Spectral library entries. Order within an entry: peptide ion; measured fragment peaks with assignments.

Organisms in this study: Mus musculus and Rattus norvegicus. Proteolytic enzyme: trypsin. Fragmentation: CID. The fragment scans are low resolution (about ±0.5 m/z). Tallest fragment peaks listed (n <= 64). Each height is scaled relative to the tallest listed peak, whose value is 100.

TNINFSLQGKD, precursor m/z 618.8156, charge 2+
216.0 = 23 "b2"
289.2 = 11
319.1 = 26 "y3"
329.2 = 13 "b3"
402.2 = 11
426.1 = 10 "b4-NH3"
429.2 = 10 "y4-H2O"
430.2 = 15 "y4-NH3"
447.2 = 18 "y4"
460.3 = 10
473.3 = 9
483.3 = 10
500.2 = 9
501.4 = 12
514.3 = 14
525.4 = 10
538.2 = 10
545.2 = 14
549.4 = 9
554.3 = 14
555.2 = 18
560.1 = 29
561.3 = 11
562.4 = 11
567.3 = 10
568.9 = 20
570.2 = 18
572.3 = 27 "b5-H2O"
573.3 = 31
574.3 = 16
578.1 = 9
579.1 = 11
582.5 = 15
583.5 = 16
585.5 = 10
587.4 = 13
588.5 = 12
590.2 = 69 "b5"
591.4 = 26
592.3 = 14
646.4 = 100
647.3 = 85 "y6"
671.3 = 11
672.5 = 16
677.4 = 12 "b6"
704.5 = 9
754.2 = 21
755.4 = 13
760.4 = 25
761.4 = 11
772.3 = 10 "b7-H2O"
773.3 = 12 "b7-NH3"
790.4 = 12 "b7"
794.3 = 56 "y7"
797.5 = 34
819.5 = 16
847.4 = 23
901.4 = 10 "b8-NH3"
908.4 = 76 "y8"
918.4 = 17 "b8"
934.5 = 15
1021.5 = 52 "y9"
1049.5 = 12
1146.5 = 9
Estimated confidence: 99%

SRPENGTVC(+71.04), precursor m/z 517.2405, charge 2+
175.1 = 3 "y1-H2O"
176.1 = 2
187.1 = 2
193.0 = 33 "y1"
209.0 = 2
227.2 = 8 "b2-NH3"
243.1 = 2
244.1 = 13 "b2"
257.1 = 3
258.2 = 3
274.2 = 16 "y2-H2O"
275.2 = 15
292.1 = 15 "y2"
315.2 = 2
362.7 = 2
371.4 = 3
389.4 = 3
393.3 = 2
398.4 = 4
403.5 = 3
412.2 = 11 "b8-H2O(2+)"
414.9 = 10
415.8 = 1
421.2 = 4
423.9 = 6
432.3 = 3
435.9 = 2
450.1 = 5
460.3 = 2
470.2 = 8 "b4"
471.3 = 1 "b4 isotope"
472.3 = 3
473.8 = 3 "y8(2+)"
475.6 = 2
476.5 = 5
477.3 = 3
479.0 = 2
480.5 = 2
481.4 = 4
482.3 = 7
483.3 = 4
484.5 = 1
485.5 = 4
486.5 = 3
487.5 = 4
488.5 = 3
490.5 = 10
494.3 = 2
564.3 = 3 "y5"
584.3 = 8 "b5"
641.3 = 4 "b6"
718.4 = 11
719.4 = 5
724.4 = 4 "b7-H2O"
742.4 = 24 "b7"
772.4 = 2
790.3 = 27 "y7"
791.3 = 2 "y7 isotope"
797.4 = 2
806.5 = 4
823.4 = 13 "b8-H2O"
824.4 = 7
841.5 = 100 "b8"
842.5 = 2 "b8 isotope"
Estimated confidence: 90%

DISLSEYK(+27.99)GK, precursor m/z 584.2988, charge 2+
201.0 = 27 "a2"
229.0 = 16 "b2"
234.1 = 6
298.1 = 21 "b3-H2O"
316.2 = 12 "b3"
335.2 = 7
360.3 = 7 "y3"
383.3 = 7
411.3 = 20 "b4-H2O"
429.3 = 5 "b4"
452.3 = 4
461.3 = 14 "y8-H2O(2+)"
467.5 = 4
469.5 = 3
470.3 = 14 "y8(2+)"
480.2 = 4
496.4 = 4
498.3 = 5 "b5-H2O"
505.6 = 4
516.3 = 9 "b5"
523.2 = 28 "y4"
530.4 = 6
531.6 = 5
539.5 = 6
543.7 = 4
544.4 = 4
548.4 = 4
549.4 = 4
553.0 = 9
555.4 = 4
556.5 = 4
557.4 = 8
558.1 = 4
627.4 = 4 "b6-H2O"
645.3 = 7 "b6"
652.4 = 30 "y5"
685.8 = 4
697.0 = 4
700.5 = 4
701.5 = 6
718.5 = 5
719.5 = 11
739.5 = 100 "y6"
753.3 = 5
755.3 = 4
761.7 = 4
762.5 = 6
788.6 = 4
803.6 = 5
804.6 = 8
831.6 = 6
832.6 = 18
833.6 = 5
852.4 = 21 "y7"
889.6 = 4
905.8 = 4
915.6 = 5
921.4 = 7 "y8-H2O"
933.6 = 15
934.7 = 5
939.5 = 88 "y8"
964.5 = 8 "b8"
1020.7 = 7
1021.7 = 5
Estimated confidence: 90%